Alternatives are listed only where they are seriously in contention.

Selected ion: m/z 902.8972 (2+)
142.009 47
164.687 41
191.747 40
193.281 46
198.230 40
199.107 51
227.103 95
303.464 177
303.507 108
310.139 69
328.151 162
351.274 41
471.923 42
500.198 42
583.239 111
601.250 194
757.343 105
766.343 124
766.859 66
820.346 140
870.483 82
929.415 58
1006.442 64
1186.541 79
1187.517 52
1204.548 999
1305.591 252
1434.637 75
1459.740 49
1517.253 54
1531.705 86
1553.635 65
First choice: ASDPETPTSVARDENTD
Reliability: 90%
Modified residues: none
Elemental formula: C71H113N21O34
Bonds covered: 6 of 16
Source protein: Proteasomal ubiquitin receptor ADRM1 homolog (Rpn13, Q7K2G1)
Taxon: Drosophila melanogaster
Neutral mass: 1803.780 Da
Peptide ends: one end was not made by the enzyme
Residues the ladder does not order: A1-D3, P7-T8, S9-V10, A11-D17
Annotated peaks: 199.107: TP internal | 227.103: PE internal | 310.139: PET-H2O internal | 328.151: PET internal | 500.198: b5 | 583.239: b6-H2O | 601.250: b6 | 757.343: y14-H2O++ | 766.343: y14++ | 820.346: y7 | 1006.442: y9 | 1186.541: y11-H2O | 1187.517: y11-NH3 | 1204.548: y11 | 1305.591: y12 | 1434.637: y13 | 1531.705: y14

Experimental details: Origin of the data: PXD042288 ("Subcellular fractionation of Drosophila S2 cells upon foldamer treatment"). Sampled organism(s): Drosophila melanogaster. Cells were separated with a subcellular protein fractionation kit with an adapted MNase step, then digested by iST with SP3. Peptides were run on nanoLC C18 with a 50-min gradient and DDA on a Q Exactive HF or Orbitrap Exploris 480. Proteolysis: trypsin. Recorded with HCD fragmentation (instrument: Q Exactive HF).